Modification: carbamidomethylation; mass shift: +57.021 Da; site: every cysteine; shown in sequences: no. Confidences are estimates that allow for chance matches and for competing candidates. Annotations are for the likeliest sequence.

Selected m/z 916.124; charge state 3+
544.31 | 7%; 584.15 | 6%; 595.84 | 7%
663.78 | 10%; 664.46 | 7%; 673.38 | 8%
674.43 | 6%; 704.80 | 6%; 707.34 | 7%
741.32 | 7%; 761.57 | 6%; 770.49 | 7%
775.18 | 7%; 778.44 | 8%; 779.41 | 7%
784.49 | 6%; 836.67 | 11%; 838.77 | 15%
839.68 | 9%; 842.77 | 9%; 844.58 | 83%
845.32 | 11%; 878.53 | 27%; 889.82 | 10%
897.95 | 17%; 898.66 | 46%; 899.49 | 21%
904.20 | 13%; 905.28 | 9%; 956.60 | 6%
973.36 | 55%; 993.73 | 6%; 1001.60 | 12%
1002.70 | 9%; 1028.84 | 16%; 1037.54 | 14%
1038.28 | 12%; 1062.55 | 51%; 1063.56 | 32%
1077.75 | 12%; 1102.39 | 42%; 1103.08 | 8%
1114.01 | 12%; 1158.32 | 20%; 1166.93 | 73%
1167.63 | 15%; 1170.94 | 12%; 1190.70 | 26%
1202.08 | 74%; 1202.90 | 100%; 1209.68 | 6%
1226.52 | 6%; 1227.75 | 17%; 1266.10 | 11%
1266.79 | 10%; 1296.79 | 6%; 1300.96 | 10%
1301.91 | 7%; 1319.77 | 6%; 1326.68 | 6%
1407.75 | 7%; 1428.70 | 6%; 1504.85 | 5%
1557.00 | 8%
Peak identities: {"b5": 544.31, "y9++": 595.84, "b6": 673.38, "y5": 707.34, "y19+++": 778.44, "b7-H2O": 784.49, "y6": 836.67, "y21+++": 844.58, "y22+++": 878.53, "y16++": 973.36, "y17++": 1037.54, "y8": 1062.55, "y8 isotope": 1063.56, "b19++": 1077.75, "y18++": 1102.39, "y19++": 1166.93, "b20++": 1170.94, "y9": 1190.70, "y20++": 1202.08, "b11-NH3": 1209.68, "b11": 1226.52, "y21++": 1266.10, "b22++": 1300.96, "y10": 1319.77, "b14": 1557.00}
Putative peptide: NTKAEEEPTILNSEKPEENWLFK 0.99
Modified residues: none; Molecular formula: C122H188N30O42; Intensity explained: 54%; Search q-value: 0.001; Organism: Staphylococcus aureus; Precursor neutral mass: 2745.350 Da; Order not fixed by the main ion series: P8-L11, N12-S13, P16-E17, L21-F22

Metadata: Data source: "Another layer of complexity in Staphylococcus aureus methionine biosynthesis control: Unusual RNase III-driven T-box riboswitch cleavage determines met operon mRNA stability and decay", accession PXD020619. Sample organism: Staphylococcus aureus subsp. aureus str. Newman. Conditions of this sample: strain: Newman; material: cells; medium: chemically defined medium without methionine; treatment: methionine addition after methionine deprivation; dose: 10 mM methionine. The digest was prepared with trypsin. Fragment m/z values are accurate only to about 0.5.